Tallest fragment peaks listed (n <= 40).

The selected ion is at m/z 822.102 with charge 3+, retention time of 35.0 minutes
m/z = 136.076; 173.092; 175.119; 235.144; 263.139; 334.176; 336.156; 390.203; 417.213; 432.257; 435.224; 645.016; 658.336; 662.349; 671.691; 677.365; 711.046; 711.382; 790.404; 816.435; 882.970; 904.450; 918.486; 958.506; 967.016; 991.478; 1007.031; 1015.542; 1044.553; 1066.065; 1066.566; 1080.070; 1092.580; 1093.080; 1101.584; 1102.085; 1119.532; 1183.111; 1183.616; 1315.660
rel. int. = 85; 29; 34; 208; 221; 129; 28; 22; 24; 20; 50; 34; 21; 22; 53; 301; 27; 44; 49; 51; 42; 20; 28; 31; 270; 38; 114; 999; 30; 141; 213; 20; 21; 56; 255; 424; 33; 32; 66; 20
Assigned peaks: y1+ (175.119) | y3+ (432.257) | y5+ (662.349) | y6+ (790.404) | y7+ (904.450) | y8+ (991.478) | y9+ (1119.532) | y11+ (1315.660) | y11++ (658.336) | y15++ (882.970) | y16++ (918.486) | y17++ (967.016) | y18++ (1015.542) | y19++ (1066.065) | y19+++ (711.046) | y20++ (1101.584) | y21++ (1183.111) | b2+ (263.139) | b3+ (334.176) | b4+ (435.224) | y17-NH3++ (958.506) | y18-NH3++ (1007.031) | y20-H2O++ (1092.580) | y20-NH3++ (1093.080) | b4-H2O+ (417.213) | a2+ (235.144) | precursor-NH3+++ (816.435) | internal AT (173.092) | internal YAT (336.156) | imm(Y) (136.076) | y19+++ isotope (711.382) | y19++ isotope (1066.566) | y20++ isotope (1102.085) | y21++ isotope (1183.616)
Leading candidate: VYATPPAPRPVPVQSNQTEKER, near certain
Theoretical neutral mass: 2463.2870 Da
Bond coverage: 15 of 21
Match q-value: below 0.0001
Protein match: Rhoptry neck protein 2 (RON2, B6KV60)
Location: 291-312
Protein's organism: Toxoplasma gondii
Neutral mass: 2463.284 Da
Order not shown by the fragments: P8-V11, P12-V13, T18-E19, K20-E21

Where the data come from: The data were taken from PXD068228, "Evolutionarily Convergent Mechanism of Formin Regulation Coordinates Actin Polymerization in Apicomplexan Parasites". Sample: Toxoplasma gondii ME49. Protease for the digest: trypsin. The instrument was Orbitrap Eclipse.